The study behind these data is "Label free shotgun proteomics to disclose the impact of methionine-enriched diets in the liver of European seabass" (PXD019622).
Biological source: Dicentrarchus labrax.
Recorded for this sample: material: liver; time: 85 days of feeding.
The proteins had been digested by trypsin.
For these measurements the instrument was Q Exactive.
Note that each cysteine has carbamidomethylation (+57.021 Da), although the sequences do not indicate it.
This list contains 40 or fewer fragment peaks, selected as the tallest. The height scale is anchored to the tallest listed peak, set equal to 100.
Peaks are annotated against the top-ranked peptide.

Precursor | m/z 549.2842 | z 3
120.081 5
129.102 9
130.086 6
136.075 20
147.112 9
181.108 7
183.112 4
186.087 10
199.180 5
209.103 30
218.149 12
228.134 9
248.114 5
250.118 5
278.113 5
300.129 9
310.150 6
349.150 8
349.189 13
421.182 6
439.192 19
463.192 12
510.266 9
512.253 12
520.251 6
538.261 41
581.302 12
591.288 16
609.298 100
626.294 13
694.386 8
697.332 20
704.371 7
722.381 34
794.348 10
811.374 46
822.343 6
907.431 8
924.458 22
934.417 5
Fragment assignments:
147.112 y1
218.149 y2
349.189 y3
512.253 y4
626.294 y5
697.332 y6
811.374 y7
924.458 y8
209.103 b2
310.150 b3
439.192 b4
538.261 b5
609.298 b6
722.381 b7
129.102 y1-H2O
130.086 y1-NH3
248.114 y4-NH3++
794.348 y7-NH3
907.431 y8-NH3
421.182 b4-H2O
520.251 b5-H2O
591.288 b6-H2O
704.371 b7-H2O
181.108 a2
510.266 a5
581.302 a6
694.386 a7
186.087 internal-NA
228.134 internal-LN
250.118 internal-NY-CO
278.113 internal-NY
300.129 internal-NAN
349.150 internal-ANY
463.192 internal-NANY
136.075 imm Y
Call: HATEVAILNANYMAK
P(correct): 0.99
Share of listed intensity explained: 96%
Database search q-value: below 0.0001
Protein: Glycine cleavage system P protein (gldc, A0A8C4I757)
Species: Dicentrarchus labrax
Measured neutral mass: 1644.831 Da